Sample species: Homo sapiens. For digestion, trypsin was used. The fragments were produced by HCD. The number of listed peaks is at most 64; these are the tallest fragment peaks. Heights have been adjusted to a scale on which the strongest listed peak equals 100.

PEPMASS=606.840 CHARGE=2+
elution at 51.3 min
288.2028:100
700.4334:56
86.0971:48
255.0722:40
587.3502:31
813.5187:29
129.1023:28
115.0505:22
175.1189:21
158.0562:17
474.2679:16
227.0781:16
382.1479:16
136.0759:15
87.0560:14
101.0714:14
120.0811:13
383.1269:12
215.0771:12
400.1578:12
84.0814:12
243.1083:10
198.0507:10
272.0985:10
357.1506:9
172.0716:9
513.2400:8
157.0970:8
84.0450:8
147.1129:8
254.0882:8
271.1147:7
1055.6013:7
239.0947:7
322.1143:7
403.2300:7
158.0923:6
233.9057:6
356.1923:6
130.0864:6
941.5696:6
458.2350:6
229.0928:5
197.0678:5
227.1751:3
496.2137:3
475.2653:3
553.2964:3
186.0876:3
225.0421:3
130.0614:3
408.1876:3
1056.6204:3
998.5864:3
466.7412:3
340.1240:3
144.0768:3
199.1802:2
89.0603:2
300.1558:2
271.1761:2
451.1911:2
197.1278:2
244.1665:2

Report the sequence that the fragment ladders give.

The precursor m/z of 606.840 at charge 2+ translates to a neutral mass of 1211.665 Da.

y ladder from the C-terminus, baseline water + proton = 19.018:
y1 175.1189: +156.1011 = R
y2 288.2028: +113.0839 = L/I
y3 403.2300: +115.0272 = D
y4 474.2679: +71.0379 = A
y5 587.3502: +113.0823 = L/I
y6 700.4334: +113.0832 = L/I
y7 813.5187: +113.0853 = L/I
y8 941.5696: +128.0509 = Q
Subtract the last y ion from the whole peptide (MH+): 271.10 = an open gap

Reading from the N-terminal end, the b series starts at a proton (1.007):
b1 158.0562: +157.0489 = N with the terminal +43.01
b2 215.0771: +57.0209 = G
b3 272.0985: +57.0214 = G
b4 400.1578: +128.0593 = Q
b5 513.2400: +113.0822 = L/I

The matching peptide is [+43.0058]-NGGQILIADLR; 1211.662 Da is its calculated mass. The steps do not tell L from I, so the letters chosen there are not shown by the ladders.

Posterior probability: 99%
Peaks accounted for:
| m/z | ion |
|---|---|
| 84.0450 | imm. Q-NH3 |
| 86.0971 | imm. L/I |
| 87.0560 | imm. N |
| 101.0714 | imm. Q |
| 115.0505 | int GG |
| 130.0614 | a1 |
| 158.0562 | b1 |
| 158.0923 | y1-NH3 |
| 175.1189 | y1 |
| 186.0876 | int GQ |
| 197.0678 | b2-H2O |
| 198.0507 | b2-NH3 |
| 199.1802 | int IL-CO |
| 215.0771 | b2 |
| 227.1751 | int IL |
| 243.1083 | int GGQ |
| 254.0882 | b3-H2O |
| 255.0722 | b3-NH3 |
| 271.1761 | y2-NH3 |
| 272.0985 | b3 |
| 288.2028 | y2 |
| 300.1558 | int IAD |
| 356.1923 | int GGQI |
| 382.1479 | b4-H2O |
| 383.1269 | b4-NH3 |
| 400.1578 | b4 |
| 403.2300 | y3 |
| 474.2679 | y4 |
| 496.2137 | b5-NH3 |
| 513.2400 | b5 |
| 587.3502 | y5 |
| 700.4334 | y6 |
| 813.5187 | y7 |
| 941.5696 | y8 |